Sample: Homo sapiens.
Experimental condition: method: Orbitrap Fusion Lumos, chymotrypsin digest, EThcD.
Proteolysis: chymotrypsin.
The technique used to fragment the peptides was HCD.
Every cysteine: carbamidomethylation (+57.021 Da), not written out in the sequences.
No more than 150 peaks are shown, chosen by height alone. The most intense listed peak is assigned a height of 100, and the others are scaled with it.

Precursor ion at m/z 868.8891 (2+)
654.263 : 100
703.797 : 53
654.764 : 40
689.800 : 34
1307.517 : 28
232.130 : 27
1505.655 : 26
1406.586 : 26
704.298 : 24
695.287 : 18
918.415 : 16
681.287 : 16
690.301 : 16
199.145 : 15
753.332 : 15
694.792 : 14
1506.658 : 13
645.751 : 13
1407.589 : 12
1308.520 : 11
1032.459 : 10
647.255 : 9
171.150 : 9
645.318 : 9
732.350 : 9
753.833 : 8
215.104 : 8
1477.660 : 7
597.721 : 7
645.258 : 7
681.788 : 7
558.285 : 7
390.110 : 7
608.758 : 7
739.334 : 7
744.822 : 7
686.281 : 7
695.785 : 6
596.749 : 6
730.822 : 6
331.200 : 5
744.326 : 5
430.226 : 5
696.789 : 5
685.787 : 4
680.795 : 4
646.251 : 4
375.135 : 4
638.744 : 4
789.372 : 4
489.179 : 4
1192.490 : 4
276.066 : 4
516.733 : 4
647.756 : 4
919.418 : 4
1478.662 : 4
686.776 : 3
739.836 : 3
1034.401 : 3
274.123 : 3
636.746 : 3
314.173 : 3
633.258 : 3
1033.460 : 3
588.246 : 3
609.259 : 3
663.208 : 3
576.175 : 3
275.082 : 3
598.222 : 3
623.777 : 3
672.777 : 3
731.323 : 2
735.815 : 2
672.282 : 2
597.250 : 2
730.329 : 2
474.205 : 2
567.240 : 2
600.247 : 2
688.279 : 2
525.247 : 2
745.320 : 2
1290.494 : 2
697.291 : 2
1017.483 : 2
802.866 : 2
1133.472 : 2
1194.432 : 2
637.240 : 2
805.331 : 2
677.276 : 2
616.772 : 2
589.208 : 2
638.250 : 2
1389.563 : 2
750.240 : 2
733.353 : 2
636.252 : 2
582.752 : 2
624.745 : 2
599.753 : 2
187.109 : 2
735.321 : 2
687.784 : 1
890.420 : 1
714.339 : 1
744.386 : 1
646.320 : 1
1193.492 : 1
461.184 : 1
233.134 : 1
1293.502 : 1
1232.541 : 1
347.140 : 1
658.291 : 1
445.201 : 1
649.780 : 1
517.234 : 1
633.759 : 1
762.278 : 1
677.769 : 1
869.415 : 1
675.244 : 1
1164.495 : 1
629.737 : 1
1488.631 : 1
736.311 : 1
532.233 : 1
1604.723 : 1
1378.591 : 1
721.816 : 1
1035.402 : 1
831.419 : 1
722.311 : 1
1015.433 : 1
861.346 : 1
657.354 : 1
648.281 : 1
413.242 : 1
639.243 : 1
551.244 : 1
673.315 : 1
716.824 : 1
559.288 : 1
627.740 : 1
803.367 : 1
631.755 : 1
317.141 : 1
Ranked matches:
#1 LCRQSSGENCDVVVN (confidence 99%)
Chemical formula: C67H113N23O27S2 | Calculated mass: 1735.7618 Da | Error: +1.1 ppm | Bonds covered: 13 of 14 | From protein: Polymeric immunoglobulin receptor (PIGR, P01833)
Fragment annotation:
ion	m/z
int VV-CO	171.150
int VV	199.145
y2-NH3	215.104
y2	232.130
y2+i	233.134
b2	274.123
int NC	275.082
int CD	276.066
y3-NH3	314.173
int CR	317.141
y3	331.200
int CDV	375.135
int NCD	390.110
y4-NH3	413.242
b3	430.226
int CRQ	445.201
int CDVV	474.205
int NCDV	489.179
b9(2+)	516.733
b9(2+)+i	517.234
int CRQS	532.233
b4	558.285
b4+i	559.288
b10(2+)	596.749
b10(2+)+i	597.250
b11-H2O(2+)	645.258
b5	645.318
b11-NH3(2+)	645.751
b11-NH3(2+)+i	646.251
b5+i	646.320
b11(2+)	654.263
b11(2+)+i	654.764
b12-H2O(2+)	694.792
b12-NH3(2+)	695.287
b12-NH3(2+)+i	695.785
b12(2+)	703.797
b12(2+)+i	704.298
b6-H2O	714.339
b6	732.350
b6+i	733.353
b13-H2O(2+)	744.326
b13-NH3(2+)	744.822
b13-NH3(2+)+i	745.320
b13(2+)	753.332
b13(2+)+i	753.833
b7	789.372
b14(2+)	802.866
b14(2+)+i	803.367
a8	890.420
b8	918.415
b8+i	919.418
b9-NH3	1015.433
b9	1032.459
b9+i	1033.460
a10	1164.495
b10	1192.490
b10+i	1193.492
b11-NH3	1290.494
b11	1307.517
b11+i	1308.520
a12	1378.591
b12-NH3	1389.563
b12	1406.586
b12+i	1407.589
a13	1477.660
a13+i	1478.662
b13-NH3	1488.631
b13	1505.655
b13+i	1506.658
b14	1604.723